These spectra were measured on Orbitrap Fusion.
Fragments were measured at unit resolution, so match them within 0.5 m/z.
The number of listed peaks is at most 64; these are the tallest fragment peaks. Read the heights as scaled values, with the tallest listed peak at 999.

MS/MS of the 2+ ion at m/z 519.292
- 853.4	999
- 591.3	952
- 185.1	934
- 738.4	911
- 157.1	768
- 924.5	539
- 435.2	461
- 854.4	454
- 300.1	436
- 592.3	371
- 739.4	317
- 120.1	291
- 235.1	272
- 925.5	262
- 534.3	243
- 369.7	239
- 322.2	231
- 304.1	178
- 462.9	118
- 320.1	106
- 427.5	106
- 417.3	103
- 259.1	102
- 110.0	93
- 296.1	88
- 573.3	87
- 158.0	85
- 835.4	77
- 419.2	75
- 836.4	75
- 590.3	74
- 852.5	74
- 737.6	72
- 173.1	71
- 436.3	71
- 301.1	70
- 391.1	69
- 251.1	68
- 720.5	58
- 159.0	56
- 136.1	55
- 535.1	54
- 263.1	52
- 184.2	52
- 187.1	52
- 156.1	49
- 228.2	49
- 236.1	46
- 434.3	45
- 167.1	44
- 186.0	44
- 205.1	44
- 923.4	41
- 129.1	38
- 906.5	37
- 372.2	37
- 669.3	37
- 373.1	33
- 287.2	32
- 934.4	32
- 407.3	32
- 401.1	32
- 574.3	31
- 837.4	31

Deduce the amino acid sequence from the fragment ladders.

The precursor at m/z 519.292, charge 2+, has a neutral mass of 1036.569 Da.

The y-ion series, read from the C-terminus, with a start of 19.018 (water plus a proton):
y2 322.2: +303.2 = a gap that may be F + R, or M(+15.99) + R (this step gives no order)
y3 435.2: +113.0 = L/I
y4 534.3: +99.1 = V
y5 591.3: +57.0 = G
y6 738.4: +147.1 = F
y7 853.4: +115.0 = D
y8 924.5: +71.1 = A
Subtracting the last y ion from MH+: 113.1 = L/I

These steps get as far as LADFGVL[303.2 Da], leaving the gaps open. Leu and Ile weigh the same, so both are written L.

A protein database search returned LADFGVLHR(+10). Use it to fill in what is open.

303.2: HR(+10), 303.168 by calculation
The whole peptide comes to 1036.569 Da, against 1036.569 measured.

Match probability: 99%
Peak identities: 853.4: y7, 591.3: y5, 185.1: y1 or b2, 738.4: y6, 157.1: a2, 924.5: y8, 435.2: y3, 854.4: y7 13C, 300.1: b3, 592.3: y5 13C, 739.4: y6 13C, 120.1: imm(F), 925.5: y8 13C, 534.3: y4, 369.7: y6++, 322.2: y2, 304.1: y2-H2O, 462.9: y8++, 427.5: y7++ or b8++, 417.3: y3-H2O, 110.0: imm(H), 296.1: y5++, 573.3: y5-H2O, 419.2: a4, 436.3: y3 13C, 535.1: y4 13C, 906.5: y8-H2O